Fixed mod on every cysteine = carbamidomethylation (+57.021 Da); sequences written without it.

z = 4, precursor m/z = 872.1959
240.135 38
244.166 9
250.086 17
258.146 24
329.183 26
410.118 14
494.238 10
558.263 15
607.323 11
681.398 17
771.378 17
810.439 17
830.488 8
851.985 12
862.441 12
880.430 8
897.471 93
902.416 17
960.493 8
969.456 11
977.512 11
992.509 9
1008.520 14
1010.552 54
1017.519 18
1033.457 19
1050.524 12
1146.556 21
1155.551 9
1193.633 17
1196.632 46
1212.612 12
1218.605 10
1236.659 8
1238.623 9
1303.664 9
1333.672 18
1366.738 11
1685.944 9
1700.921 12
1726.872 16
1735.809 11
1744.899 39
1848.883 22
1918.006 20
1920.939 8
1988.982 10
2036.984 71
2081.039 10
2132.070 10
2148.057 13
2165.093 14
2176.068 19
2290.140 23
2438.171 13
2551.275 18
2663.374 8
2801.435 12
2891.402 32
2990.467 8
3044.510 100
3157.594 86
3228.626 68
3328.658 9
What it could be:
1. ASVALN(+0.98)GAHLLSWKPEGEEEGLWLSEATSFKK, probability 80%
Precursor neutral mass: 3484.754 Da
Ions assigned:
| m/z | ion |
|---|---|
| 240.135 | b3-H2O |
| 258.146 | b3 |
| 329.183 | b4 |
| 681.398 | y6 |
| 810.439 | y7 |
| 897.471 | y8 |
| 1010.552 | y9 |
| 1196.632 | y10 |
| 1238.623 | b23^2+ |
| 1366.738 | y12 |
| 2036.984 | y18 |
| 2148.057 | y19-NH3 |
| 2165.093 | y19 |
| 2290.140 | b22 |
| 2551.275 | y22 |
| 2801.435 | y24 |
| 3044.510 | y27 |
| 3157.594 | y28 |
| 3228.626 | y29 |

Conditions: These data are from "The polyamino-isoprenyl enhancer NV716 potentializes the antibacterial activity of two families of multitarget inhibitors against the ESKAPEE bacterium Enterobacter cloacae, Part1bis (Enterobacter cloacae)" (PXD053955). Origin (species): Enterobacter cloacae. Experimental condition: strain: ATCC 23355; material: cell lysate; extract: streptavidin enrichment of click-labelled proteins. The peptides come from proteins digested with trypsin. Note that the instrument was Q Exactive Plus. These are deconvoluted peaks, so an ion of higher charge, the precursor included, can appear at its 1+ m/z.